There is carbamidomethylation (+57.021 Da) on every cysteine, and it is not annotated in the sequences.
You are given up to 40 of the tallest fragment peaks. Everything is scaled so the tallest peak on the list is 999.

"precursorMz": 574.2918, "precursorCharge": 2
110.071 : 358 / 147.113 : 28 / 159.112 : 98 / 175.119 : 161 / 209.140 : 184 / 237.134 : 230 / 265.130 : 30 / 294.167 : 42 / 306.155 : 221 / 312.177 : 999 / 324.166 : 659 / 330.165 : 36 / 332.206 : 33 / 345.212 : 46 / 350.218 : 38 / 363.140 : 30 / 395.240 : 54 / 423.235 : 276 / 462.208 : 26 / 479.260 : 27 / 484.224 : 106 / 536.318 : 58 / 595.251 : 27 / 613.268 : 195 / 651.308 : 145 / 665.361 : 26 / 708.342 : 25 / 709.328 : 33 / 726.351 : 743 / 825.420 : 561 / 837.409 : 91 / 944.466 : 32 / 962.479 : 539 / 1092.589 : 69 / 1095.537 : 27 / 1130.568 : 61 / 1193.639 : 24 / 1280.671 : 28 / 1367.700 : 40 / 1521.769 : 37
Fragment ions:
147.113: y1 +K
110.071: Imm-H
Interpretation: HSTLVNDAYK
Conf.: tentative
Precursor neutral mass: 1146.569 Da

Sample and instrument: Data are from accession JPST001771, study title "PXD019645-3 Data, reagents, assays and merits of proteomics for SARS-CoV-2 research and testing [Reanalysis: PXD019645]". The sample: material: cells. Protein digestion was performed with trypsin. Mass spectrometer used: Orbitrap Fusion Lumos.